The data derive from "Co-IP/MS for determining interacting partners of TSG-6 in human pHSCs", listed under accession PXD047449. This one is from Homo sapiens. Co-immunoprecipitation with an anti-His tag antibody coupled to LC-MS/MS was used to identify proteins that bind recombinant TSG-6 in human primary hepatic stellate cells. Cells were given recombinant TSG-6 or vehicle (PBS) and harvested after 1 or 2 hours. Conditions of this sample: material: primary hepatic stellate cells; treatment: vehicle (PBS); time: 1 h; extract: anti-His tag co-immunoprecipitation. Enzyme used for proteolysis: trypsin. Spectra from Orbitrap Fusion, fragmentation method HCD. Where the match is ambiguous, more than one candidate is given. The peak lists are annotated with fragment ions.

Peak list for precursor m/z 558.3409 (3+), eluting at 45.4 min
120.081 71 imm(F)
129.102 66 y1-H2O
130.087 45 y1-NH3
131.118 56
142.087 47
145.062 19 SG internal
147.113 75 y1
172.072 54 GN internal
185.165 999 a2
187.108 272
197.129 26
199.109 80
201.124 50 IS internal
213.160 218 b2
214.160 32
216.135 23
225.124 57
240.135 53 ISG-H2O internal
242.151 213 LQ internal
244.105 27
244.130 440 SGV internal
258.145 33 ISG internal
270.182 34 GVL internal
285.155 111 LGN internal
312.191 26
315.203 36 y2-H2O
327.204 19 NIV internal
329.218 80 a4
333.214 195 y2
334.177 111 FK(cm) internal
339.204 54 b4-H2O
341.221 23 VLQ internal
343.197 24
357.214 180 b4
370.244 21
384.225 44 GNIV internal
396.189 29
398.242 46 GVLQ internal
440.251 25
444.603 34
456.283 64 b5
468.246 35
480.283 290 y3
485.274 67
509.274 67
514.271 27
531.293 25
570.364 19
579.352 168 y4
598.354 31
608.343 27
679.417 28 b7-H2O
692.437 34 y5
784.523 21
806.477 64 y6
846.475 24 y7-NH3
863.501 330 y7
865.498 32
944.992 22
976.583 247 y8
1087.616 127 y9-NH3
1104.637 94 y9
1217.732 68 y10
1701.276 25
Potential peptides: {"VISGVLQLGNIVFK(cm)K": 0.75}